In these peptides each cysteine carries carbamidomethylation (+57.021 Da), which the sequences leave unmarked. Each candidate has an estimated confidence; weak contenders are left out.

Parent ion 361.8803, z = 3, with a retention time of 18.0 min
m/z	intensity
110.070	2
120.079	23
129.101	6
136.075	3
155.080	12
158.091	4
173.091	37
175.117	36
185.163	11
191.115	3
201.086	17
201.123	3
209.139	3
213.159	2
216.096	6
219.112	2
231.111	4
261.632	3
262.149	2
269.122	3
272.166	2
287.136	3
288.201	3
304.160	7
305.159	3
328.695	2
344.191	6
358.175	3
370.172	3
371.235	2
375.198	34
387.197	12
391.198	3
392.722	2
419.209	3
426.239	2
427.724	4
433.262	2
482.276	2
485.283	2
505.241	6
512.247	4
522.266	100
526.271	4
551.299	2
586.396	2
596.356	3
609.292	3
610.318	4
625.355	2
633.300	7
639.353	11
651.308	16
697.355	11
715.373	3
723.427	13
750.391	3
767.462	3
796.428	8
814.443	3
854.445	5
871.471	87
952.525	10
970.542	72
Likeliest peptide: IVSQIRPDR
Certainty: very strong
Close rivals: none in contention
Mods: none | Theoretical neutral mass: 1082.6196 Da | Precursor error: -0.5 ppm | Matched intensity: 41% | Bonds covered: 6 of 8 | Residues the ladder does not order: I5-R6, P7-D8
Ions assigned: y7 (871.471) | y8 (970.542) | y1 (175.117) | y3 (387.197) | a2 (185.163) | y5-NH3 (639.353) | y8-H2O (952.525) | y7-NH3 (854.445) | y4-NH3 (526.271) | y7-NH3++ (427.724) | y1-NH3 (158.091) | y3-NH3 (370.172) | y5++ (328.695) | y6+++ (262.149) | b2 (213.159) | y6++ (392.722) | SQIR internal (485.283)

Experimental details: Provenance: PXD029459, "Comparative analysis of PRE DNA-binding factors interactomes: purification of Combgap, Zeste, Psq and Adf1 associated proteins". The sample is from Drosophila melanogaster. Conditions of this sample: strain: S2 cells; material: nuclear extract; extract: immunoprecipitation eluate. The protein sample was treated with trypsin for digestion. The data come from Orbitrap Fusion Lumos.